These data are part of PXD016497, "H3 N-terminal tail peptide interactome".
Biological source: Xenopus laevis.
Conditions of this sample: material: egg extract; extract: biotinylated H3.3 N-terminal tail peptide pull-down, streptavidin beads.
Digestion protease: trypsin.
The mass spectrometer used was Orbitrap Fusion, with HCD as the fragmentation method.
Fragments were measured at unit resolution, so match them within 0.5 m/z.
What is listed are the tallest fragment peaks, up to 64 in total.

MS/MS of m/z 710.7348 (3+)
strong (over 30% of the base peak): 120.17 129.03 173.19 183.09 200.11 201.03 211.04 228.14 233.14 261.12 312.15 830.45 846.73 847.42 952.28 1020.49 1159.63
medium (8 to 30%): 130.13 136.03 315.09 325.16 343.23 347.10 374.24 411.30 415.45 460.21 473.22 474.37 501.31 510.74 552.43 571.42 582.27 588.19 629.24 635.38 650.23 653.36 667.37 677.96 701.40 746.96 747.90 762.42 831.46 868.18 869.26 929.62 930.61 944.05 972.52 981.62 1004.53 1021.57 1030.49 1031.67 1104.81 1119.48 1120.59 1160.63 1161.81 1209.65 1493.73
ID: NLPLTVGNLNLLEHEVLNK
How sure: 99%
Chemical formula: C95H160N26O29; Theoretical neutral mass: 2129.1845 Da; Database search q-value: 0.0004
Fragment annotation:
* 129.03 = y1-H2O+
* 200.11 = a2+
* 228.14 = b2+
* 261.12 = y2+
* 325.16 = b3+
* 374.24 = y3+
* 473.22 = y4+
* 635.38 = y17+++
* 746.96 = y13++
* 847.42 = y15++
* 952.28 = y17++
* 981.62 = y8+